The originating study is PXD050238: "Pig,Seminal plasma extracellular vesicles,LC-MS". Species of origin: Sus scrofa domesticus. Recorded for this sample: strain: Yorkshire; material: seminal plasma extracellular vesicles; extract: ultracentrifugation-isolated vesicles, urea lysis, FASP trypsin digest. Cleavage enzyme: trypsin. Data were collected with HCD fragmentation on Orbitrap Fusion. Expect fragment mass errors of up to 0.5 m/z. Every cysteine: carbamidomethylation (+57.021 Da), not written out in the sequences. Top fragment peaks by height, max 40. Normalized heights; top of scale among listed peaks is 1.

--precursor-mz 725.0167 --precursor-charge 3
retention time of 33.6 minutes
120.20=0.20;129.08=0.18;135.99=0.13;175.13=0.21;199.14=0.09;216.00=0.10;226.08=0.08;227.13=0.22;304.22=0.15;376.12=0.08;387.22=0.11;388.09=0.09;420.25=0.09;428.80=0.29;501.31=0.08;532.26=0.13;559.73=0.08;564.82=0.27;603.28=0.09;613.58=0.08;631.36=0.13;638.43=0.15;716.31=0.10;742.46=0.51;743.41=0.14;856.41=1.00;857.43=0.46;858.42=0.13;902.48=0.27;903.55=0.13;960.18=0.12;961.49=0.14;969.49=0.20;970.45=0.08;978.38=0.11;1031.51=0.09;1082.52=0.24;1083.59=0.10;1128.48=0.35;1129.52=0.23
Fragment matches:
* 856.41 = y7
* 742.46 = y12^2+
* 857.43 = y7 M+1
* 428.80 = y7^2+
* 1082.52 = y9
* 175.13 = y1
* 969.49 = y8
* 631.36 = y5
* 978.38 = b9
* 216.00 = b2
* 1083.59 = y9 M+1
* 603.28 = b6
* 199.14 = b2-NH3
* 970.45 = y8 M+1
Candidate sequences:
1) NTSDANSCQIIIPQN(+0.98)QVNR, probability 0.55
2) NTSDANSCQIIIPQNQVN(+0.98)R, probability 0.25
3) NTSDANSCQIIIPQNQ(+0.98)VNR, probability 0.15